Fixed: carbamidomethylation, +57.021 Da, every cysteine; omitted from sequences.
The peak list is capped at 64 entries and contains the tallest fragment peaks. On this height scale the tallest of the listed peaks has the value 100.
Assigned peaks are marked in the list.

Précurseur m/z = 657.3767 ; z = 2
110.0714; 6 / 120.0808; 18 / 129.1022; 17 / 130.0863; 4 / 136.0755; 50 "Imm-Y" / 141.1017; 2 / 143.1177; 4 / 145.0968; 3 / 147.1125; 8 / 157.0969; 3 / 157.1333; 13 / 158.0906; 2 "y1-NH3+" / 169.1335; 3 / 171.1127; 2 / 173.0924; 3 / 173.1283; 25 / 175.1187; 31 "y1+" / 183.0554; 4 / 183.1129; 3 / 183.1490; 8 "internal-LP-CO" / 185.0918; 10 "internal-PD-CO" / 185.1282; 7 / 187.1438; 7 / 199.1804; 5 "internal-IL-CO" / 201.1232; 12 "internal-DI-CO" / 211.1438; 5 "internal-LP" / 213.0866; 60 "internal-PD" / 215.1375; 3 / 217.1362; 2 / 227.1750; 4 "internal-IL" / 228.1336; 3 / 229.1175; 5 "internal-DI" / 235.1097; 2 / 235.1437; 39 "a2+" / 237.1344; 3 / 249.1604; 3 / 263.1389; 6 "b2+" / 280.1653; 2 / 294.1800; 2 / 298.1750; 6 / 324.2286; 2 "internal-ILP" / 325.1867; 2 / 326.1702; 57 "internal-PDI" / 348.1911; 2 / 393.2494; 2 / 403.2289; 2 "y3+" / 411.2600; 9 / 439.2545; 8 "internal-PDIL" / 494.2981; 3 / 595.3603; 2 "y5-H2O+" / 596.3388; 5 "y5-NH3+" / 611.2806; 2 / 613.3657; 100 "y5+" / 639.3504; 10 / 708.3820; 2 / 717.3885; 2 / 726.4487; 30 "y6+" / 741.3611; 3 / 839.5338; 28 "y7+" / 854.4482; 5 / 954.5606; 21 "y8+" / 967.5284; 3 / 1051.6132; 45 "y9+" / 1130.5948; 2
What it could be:
1) YVPDILPILDR (0.99)
Modified residues: none | Molecular formula: C62H100N14O17 | Precursor mass error: -0.2 ppm | Share of listed intensity explained: 72% | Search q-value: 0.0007 | Precursor neutral mass: 1312.739 Da

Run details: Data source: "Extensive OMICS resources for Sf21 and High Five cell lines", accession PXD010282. Species in the dataset: Spodoptera frugiperda and Trichoplusia ni. Conditions of this sample: strain: Sf21; material: cells; extract: tryptic peptides, high pH reversed-phase prefractionated; method: MaxQuant Andromeda peak list, HCD FTMS. For digestion, trypsin was used. Note that fragments of known charge are reported as if singly charged.